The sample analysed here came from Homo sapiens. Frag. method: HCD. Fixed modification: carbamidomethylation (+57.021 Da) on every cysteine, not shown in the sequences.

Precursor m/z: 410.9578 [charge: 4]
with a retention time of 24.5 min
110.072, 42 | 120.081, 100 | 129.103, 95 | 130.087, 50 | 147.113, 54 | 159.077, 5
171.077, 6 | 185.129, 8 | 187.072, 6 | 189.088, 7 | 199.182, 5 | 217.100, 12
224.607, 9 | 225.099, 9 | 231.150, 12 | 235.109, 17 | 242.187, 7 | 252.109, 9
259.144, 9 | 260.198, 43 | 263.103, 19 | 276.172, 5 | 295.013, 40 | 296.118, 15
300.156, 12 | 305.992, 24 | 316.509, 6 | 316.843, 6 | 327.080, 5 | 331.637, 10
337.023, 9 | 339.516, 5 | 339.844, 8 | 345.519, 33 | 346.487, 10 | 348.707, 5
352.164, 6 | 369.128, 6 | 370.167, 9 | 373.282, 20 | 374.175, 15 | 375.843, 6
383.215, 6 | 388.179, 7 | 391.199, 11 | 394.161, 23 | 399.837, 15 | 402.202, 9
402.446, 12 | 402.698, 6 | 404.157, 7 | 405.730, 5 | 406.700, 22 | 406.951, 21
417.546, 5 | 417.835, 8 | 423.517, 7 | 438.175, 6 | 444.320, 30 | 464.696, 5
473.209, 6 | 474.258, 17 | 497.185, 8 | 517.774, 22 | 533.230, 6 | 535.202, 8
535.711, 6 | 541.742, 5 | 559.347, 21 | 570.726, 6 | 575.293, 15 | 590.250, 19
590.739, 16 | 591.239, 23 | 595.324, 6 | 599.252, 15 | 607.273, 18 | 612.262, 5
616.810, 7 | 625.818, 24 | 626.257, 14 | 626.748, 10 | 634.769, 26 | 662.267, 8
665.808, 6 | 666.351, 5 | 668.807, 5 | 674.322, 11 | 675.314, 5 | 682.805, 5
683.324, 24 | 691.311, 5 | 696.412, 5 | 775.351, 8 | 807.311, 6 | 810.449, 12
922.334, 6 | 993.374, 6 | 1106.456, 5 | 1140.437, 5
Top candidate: KFDTN[+0.9840]SHNHDALLK, probability 99%
PTMs: deamidation on N5
Elemental formula: C71H109N21O24
Mass error: +4.1 ppm
Cleavages seen: 12 of 13
Observed mass: 1639.802 Da
Labelled peaks: 147.113 y1, 260.198 y2, 373.282 y3, 444.320 y4, 559.347 y5, 696.412 y6, 348.707 y6^2, 810.449 y7, 405.730 y7^2, 474.258 y8^2, 316.509 y8^3, 517.774 y9^2, 345.519 y9^3, 575.293 y10^2, 625.818 y11^2, 417.546 y11^3, 683.324 y12^2, 276.172 b2, 391.199 b3, 607.273 b5, 473.209 b8^2, 541.742 b9^2, 599.252 b10^2, 399.837 b10^3, 634.769 b11^2, 423.517 b11^3, 691.311 b12^2, 129.103 y1-18, 130.087 y1-17, 242.187 y2-18, 616.810 y11-18^2, 674.322 y12-18^2, 259.144 b2-17, 374.175 b3-17, 590.250 b5-17, 464.696 b8-17^2, 533.230 b9-17^2, 590.739 b10-17^2, 626.257 b11-17^2, 682.805 b12-17^2, 406.700 precursor-17^4, 159.077 int DA-28, 185.129 int AL, 187.072 int DA, 225.099 int SH, 235.109 int FD-28, 252.109 int HN, 263.103 int FD, 300.156 int DAL, 438.175 int NHDA, 110.072 immonium H, 120.081 immonium F, 316.843 y8^3+i, 406.951 precursor-17^4+i, 591.239 b10-17^2+i